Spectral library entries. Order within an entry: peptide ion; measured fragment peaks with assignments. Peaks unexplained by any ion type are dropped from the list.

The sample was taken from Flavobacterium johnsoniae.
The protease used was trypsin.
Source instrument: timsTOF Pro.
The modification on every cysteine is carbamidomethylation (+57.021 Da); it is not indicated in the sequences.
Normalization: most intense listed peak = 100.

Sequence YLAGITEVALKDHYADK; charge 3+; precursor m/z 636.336
[249.159,10] [a2]  [277.152,6] [b2]  [401.203,3] [GITE internal]  [496.246,7] [y4]  [633.311,4] [y5]  [748.326,5] [y6]  [806.921,8] [y15-H2O 2+]  [876.422,9] [y7]  [989.511,9] [y8]  [1060.552,6] [y9]
[1389.707,12] [y12]  [1502.792,8] [y13]  [1542.808,4] [y14-NH3]  [1559.801,20] [y14]  [1630.845,100] [y15]  [1906.990,6] [prec]
Estimated confidence: high, 99%

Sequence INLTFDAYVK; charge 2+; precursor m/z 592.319
[228.134,9] [b2]  [409.243,6] [y3]  [480.286,9] [y4]  [583.800,7] [prec-NH3 2+]  [595.318,23] [y5]  [742.379,92] [y6]  [843.425,100] [y7]  [938.495,11] [y8-H2O]  [956.507,79] [y8]  [1053.517,5] [y9-NH3]
[1070.557,30] [y9]
Estimated confidence: high, 99%